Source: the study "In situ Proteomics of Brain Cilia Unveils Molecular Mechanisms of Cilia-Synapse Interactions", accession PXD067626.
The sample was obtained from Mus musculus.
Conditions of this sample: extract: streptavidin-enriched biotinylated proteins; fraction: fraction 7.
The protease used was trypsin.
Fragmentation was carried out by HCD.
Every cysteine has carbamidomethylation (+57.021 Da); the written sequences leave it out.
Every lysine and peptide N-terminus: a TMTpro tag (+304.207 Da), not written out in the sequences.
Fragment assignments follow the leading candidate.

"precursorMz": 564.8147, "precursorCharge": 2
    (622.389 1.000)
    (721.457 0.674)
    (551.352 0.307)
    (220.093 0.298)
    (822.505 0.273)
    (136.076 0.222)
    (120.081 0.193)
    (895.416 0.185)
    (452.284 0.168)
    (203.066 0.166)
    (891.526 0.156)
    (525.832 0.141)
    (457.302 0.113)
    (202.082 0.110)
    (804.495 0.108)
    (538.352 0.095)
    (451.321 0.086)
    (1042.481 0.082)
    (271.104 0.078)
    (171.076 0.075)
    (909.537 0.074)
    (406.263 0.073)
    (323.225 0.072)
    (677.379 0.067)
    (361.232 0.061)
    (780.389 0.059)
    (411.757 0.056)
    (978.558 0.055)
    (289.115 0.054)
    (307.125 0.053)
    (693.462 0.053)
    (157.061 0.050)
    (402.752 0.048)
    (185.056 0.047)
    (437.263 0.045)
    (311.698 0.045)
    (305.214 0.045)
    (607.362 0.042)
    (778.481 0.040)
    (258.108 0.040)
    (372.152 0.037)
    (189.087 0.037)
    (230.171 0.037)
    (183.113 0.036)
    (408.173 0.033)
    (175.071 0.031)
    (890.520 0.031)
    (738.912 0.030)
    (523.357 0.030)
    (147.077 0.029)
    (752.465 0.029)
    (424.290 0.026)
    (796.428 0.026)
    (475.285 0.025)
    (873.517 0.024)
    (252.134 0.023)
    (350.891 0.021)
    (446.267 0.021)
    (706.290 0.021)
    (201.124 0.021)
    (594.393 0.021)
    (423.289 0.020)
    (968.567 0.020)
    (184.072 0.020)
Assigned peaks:
| m/z | ion |
|---|---|
| 120.08 | immonium F |
| 147.08 | int SS-28 |
| 157.06 | int SS-18 |
| 171.08 | int TS-18 |
| 175.07 | int SS |
| 183.11 | int VT-18 |
| 189.09 | int TS |
| 201.12 | int VT |
| 202.08 | y(2)-18 |
| 203.07 | y(2)-17 |
| 220.09 | y(2) |
| 289.12 | y(3)-18 |
| 305.21 | intact tag |
| 307.13 | y(3) |
| 408.17 | y(4) |
| 424.29 | a(1) |
| 452.28 | b(1) |
| 523.36 | a(2) |
| 551.35 | b(2) |
| 594.39 | a(3) |
| 622.39 | b(3) |
| 693.46 | a(4) |
| 721.46 | b(4) |
| 804.50 | b(5)-18 |
| 822.51 | b(5) |
| 891.53 | b(6)-18 |
| 909.54 | b(6) |
| 978.56 | b(7)-18 |
Candidate: FVAVTSSN
Confidence: 99%
Formula: C44[13C]7H82N10[15N]2O16; Theoretical neutral mass: 1127.6147 Da; Bond coverage: 6 of 7; Protein: Dihydropyrimidinase-related protein 5 (Dpysl5, Q9EQF6); Protein positions: 373-380; Measured neutral mass: 1127.615 Da; Specificity: one end was not made by the enzyme